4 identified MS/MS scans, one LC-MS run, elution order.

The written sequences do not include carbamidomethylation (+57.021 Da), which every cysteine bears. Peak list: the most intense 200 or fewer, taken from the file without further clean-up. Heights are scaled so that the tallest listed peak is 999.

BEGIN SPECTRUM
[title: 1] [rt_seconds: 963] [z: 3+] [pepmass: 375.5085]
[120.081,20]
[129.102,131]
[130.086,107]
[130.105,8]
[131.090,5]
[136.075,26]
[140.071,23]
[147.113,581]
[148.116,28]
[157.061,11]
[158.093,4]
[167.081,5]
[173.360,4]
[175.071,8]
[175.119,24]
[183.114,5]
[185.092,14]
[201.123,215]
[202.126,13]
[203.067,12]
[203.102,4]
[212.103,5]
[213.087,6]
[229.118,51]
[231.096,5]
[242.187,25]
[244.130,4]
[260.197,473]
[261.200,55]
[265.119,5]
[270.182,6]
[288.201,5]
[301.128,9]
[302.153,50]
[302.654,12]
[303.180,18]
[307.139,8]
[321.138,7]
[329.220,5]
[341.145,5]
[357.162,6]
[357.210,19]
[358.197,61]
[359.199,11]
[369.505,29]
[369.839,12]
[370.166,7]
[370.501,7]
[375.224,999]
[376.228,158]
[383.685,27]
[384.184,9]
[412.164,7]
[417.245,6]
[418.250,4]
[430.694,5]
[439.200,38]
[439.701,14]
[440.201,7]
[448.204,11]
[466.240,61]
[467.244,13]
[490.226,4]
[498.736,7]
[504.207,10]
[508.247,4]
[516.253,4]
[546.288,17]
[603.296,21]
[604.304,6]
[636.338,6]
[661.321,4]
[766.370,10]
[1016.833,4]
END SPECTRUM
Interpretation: QTEYHYQR (0.99)
Modifications: none | Elemental formula: C49H69N15O16 | Error: -0.9 ppm | Precursor neutral mass: 1123.504 Da
Identified fragments: {"466.240": "y3", "302.153": "y4^2", "439.200": "y6-18^2", "369.505": "precursor-18^3", "383.685": "y5^2", "136.075": "imm(Y)", "175.119": "y1", "603.296": "y4", "303.180": "y2", "439.701": "y6-18^2 M+1", "467.244": "y3 M+1", "369.839": "precursor-18^3 M+1", "302.654": "y4^2 M+1", "448.204": "y6^2", "766.370": "y5", "504.207": "b4-18", "384.184": "y5^2 M+1", "321.138": "b5-18^2", "498.736": "y7^2", "440.201": "y6-18^2 M+2", "604.304": "y4 M+1", "213.087": "b2-17", "341.145": "b3-18", "212.103": "b2-18", "490.226": "y7-17^2", "158.093": "y1-17"}

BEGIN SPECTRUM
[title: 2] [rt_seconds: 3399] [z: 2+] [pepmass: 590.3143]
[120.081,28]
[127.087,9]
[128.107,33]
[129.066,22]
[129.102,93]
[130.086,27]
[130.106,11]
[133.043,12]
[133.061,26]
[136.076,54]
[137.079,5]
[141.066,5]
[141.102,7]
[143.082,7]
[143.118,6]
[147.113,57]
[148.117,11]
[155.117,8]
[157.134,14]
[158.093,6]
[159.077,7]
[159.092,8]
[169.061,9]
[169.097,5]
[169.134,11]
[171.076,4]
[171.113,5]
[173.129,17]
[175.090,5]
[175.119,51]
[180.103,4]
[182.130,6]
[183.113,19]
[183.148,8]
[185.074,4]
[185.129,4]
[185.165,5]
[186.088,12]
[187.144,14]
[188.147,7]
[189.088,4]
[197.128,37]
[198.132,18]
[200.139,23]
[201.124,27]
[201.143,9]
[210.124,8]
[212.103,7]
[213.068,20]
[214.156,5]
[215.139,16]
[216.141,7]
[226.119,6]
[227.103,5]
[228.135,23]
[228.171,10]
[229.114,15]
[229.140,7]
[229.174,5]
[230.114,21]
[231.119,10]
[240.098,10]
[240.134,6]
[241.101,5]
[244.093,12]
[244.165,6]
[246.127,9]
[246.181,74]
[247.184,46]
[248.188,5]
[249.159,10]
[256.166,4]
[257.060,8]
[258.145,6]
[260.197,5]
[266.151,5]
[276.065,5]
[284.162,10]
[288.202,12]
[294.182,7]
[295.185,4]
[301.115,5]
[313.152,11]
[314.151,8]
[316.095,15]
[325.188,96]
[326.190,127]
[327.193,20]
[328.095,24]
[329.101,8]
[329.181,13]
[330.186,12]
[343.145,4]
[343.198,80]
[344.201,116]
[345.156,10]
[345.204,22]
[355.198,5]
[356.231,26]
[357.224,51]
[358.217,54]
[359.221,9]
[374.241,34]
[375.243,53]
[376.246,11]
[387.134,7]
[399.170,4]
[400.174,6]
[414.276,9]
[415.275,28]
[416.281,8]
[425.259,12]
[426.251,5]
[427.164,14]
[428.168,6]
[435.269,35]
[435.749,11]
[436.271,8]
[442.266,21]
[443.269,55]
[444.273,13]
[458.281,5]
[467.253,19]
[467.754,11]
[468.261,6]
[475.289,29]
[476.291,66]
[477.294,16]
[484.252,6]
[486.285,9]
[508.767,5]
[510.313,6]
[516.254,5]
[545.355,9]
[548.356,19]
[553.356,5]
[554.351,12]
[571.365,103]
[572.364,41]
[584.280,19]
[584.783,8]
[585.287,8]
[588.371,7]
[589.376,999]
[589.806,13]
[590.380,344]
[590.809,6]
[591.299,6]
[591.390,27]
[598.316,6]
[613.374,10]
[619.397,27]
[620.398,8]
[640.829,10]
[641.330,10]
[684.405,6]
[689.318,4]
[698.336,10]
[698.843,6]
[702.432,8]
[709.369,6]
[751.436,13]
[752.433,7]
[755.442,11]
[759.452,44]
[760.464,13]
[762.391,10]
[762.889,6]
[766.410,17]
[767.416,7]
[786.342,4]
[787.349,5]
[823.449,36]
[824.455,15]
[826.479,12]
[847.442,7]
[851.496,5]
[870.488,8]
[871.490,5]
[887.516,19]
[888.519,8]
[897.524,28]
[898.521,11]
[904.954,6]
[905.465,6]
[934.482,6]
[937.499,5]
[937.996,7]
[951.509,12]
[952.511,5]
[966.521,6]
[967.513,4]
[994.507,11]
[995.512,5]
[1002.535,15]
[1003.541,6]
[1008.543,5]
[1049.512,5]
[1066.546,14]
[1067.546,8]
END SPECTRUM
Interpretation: LDQGM(ox)ALFIR (0.90)
Modifications: oxidation on M5 | Elemental formula: C52H86N14O15S | Error: +1.9 ppm | Precursor neutral mass: 1178.614 Da
Identified fragments: {"175.119": "y1", "759.452": "y7-64", "823.449": "y7", "435.269": "y3", "120.081": "imm(F)", "619.397": "y5", "201.124": "a2", "548.356": "y4", "887.516": "y8-64", "1002.535": "y9-64", "229.114": "b2", "824.455": "y7 M+1", "1066.546": "y9", "329.181": "a3", "288.202": "y2", "951.509": "y8", "620.398": "y5 M+1", "702.432": "y6-64", "1067.546": "y9 M+1", "436.271": "y3 M+1", "888.519": "y8-64 M+1", "1003.541": "y9-64 M+1", "934.482": "y8-17", "158.093": "y1-17", "952.511": "y8 M+1", "1049.512": "y9-17"}

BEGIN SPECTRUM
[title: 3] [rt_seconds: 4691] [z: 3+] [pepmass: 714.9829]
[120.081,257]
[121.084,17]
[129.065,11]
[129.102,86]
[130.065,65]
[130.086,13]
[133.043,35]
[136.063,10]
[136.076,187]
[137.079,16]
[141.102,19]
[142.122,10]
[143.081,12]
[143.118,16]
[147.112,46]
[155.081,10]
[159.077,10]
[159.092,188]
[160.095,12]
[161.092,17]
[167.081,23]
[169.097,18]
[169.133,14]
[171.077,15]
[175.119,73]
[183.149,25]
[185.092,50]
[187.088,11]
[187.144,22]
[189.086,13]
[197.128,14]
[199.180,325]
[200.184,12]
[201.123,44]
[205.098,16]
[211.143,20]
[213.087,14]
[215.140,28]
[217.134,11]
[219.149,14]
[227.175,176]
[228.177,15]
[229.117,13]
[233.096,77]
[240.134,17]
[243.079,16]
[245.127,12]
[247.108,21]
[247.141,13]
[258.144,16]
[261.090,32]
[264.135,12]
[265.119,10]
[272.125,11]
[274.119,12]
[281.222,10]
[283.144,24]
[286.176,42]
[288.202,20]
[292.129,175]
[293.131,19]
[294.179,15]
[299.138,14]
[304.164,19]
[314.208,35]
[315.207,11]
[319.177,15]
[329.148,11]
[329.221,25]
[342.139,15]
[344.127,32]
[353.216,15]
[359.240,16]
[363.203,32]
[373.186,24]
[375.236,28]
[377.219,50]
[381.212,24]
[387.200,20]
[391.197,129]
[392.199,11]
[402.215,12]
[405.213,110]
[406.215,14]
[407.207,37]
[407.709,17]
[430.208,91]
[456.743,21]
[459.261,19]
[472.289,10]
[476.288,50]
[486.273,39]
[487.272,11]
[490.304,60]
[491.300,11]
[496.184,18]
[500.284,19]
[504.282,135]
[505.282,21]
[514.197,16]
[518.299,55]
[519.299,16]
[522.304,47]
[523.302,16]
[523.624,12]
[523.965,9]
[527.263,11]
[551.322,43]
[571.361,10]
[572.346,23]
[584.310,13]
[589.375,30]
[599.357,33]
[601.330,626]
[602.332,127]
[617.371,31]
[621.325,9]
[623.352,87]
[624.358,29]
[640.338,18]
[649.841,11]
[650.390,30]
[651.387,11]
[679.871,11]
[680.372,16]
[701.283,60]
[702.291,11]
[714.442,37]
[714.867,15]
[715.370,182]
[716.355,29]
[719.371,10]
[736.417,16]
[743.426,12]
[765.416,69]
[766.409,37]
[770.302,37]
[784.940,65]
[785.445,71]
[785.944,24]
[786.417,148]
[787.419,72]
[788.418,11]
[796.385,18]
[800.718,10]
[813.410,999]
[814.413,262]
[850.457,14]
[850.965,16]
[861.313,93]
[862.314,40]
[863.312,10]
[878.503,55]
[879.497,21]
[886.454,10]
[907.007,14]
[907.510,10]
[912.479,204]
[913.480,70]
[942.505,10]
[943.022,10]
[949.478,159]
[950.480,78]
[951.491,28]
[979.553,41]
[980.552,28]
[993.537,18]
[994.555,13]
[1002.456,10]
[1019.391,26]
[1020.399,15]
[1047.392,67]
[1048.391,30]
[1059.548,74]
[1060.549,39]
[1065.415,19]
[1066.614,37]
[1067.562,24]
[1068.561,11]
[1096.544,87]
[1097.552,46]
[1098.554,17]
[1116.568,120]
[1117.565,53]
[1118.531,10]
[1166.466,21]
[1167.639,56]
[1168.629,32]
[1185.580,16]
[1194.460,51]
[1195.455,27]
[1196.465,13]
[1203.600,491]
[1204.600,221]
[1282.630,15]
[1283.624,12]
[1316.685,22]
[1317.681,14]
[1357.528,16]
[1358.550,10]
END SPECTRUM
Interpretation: ERDANDCWFYYTYAIR (0.99)
Modifications: only the fixed ones | Elemental formula: C97H131N25O29S | Error: +0.2 ppm | Precursor neutral mass: 2141.927 Da
Identified fragments: {"120.081": "imm(F)", "159.092": "imm(W)", "136.076": "imm(Y)", "949.478": "y7", "786.417": "y6", "861.313": "b7", "623.352": "y5", "1096.544": "y8", "950.480": "y7 M+1", "175.119": "y1", "787.419": "y6 M+1", "1047.392": "b8", "701.283": "b6", "1194.460": "b9", "522.304": "y4", "1097.552": "y8 M+1", "862.314": "b7 M+1", "133.043": "imm(C(cam))", "1048.391": "b8 M+1", "624.358": "y5 M+1", "951.491": "y7 M+2", "1195.455": "b9 M+1", "373.186": "a3", "1166.466": "a9", "288.202": "y2", "1098.554": "y8 M+2", "121.084": "imm(F) M+1", "1357.528": "b10", "359.240": "y3", "137.079": "imm(Y) M+1", "342.139": "b6-18^2", "1282.630": "y9", "1196.465": "b9 M+2", "160.095": "imm(W) M+1", "1283.624": "y9 M+1", "788.418": "y6 M+2", "702.291": "b6 M+1", "863.312": "b7 M+2"}
Likely also present: ILSGFVPDPESLR, 2+, precursor 715.39. Ions: b2 227.175, b3 314.208, y3 375.236, b5 518.299, y5 601.330, y6 716.355, y7 813.410, y8 912.479, y9 1059.548, y10 1116.568, y11 1203.600, y12 1316.685

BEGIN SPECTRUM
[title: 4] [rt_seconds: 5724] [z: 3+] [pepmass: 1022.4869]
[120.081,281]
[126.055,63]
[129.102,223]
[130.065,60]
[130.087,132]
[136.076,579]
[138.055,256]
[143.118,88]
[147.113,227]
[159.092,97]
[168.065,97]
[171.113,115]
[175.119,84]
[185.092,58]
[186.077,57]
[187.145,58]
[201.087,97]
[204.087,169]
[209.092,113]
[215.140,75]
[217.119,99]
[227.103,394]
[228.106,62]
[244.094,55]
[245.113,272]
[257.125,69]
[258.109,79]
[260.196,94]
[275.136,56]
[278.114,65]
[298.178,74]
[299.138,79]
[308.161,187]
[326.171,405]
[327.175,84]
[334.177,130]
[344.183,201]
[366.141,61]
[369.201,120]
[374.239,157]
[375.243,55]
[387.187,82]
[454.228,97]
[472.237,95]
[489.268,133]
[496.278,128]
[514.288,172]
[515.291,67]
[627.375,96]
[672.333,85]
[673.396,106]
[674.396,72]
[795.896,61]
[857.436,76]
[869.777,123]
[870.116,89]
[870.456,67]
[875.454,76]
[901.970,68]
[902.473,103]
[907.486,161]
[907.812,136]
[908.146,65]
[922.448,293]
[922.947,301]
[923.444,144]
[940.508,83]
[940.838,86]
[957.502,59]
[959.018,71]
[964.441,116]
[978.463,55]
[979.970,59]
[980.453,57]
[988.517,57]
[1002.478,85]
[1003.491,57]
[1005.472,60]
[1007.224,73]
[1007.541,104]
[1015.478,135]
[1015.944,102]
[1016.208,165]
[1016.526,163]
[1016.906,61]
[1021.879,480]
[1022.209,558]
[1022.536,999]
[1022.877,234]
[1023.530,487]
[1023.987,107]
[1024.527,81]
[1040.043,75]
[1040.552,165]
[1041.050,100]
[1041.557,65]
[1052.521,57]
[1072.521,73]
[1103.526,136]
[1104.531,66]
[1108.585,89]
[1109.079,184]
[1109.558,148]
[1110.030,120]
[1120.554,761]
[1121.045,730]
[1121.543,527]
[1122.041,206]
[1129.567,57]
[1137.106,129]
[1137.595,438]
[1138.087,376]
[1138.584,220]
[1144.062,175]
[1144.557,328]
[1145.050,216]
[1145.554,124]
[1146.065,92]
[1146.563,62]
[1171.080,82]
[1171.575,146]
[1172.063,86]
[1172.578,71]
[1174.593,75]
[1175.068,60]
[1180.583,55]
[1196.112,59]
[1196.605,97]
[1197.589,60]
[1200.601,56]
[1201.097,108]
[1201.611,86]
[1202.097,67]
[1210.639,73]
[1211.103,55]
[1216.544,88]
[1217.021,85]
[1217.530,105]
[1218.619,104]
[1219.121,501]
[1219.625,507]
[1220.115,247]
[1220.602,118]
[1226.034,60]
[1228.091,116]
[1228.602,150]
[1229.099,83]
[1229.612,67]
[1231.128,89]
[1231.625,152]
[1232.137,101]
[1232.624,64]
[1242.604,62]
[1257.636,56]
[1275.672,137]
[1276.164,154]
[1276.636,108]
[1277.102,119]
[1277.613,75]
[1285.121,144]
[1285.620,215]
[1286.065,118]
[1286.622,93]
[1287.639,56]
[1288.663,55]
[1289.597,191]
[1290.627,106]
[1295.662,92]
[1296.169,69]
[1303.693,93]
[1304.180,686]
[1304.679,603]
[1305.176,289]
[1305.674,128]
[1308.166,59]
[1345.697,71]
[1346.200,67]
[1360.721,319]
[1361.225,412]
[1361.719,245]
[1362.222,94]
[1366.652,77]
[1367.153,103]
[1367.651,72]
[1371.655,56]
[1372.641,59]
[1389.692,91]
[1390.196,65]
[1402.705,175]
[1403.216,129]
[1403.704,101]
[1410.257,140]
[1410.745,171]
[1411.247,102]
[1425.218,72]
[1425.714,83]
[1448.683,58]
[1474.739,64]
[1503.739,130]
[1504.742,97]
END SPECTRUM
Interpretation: AVYYNNTPIADMPVYLFEGESWSSRR (0.90)
Modifications: none | Elemental formula: C139H201N35O42S | Error: -0.0 ppm | Precursor neutral mass: 3064.439 Da
Identified fragments: {"1120.554": "y19^2", "136.076": "imm(Y)", "922.947": "y15^2 M+1", "922.448": "y15^2", "120.081": "imm(F)", "1285.620": "y22^2 M+1", "1228.602": "y21^2 M+1", "1171.575": "y20^2 M+1", "923.444": "y15^2 M+2", "1285.121": "y22^2", "1015.478": "y17^2", "334.177": "b3", "1228.091": "y21^2", "171.113": "b2", "1367.153": "y23^2 M+1", "454.228": "y7^2", "159.092": "imm(W)", "143.118": "a2", "175.119": "y1", "1229.099": "y21^2 M+2", "1171.080": "y20^2", "1366.652": "y23^2", "1367.651": "y23^2 M+2", "979.970": "y16^2"}

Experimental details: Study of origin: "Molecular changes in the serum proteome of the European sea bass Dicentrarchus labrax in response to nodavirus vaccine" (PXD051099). Species sampled: Dicentrarchus labrax. The protease used was trypsin. Instrument: Orbitrap Exploris 480.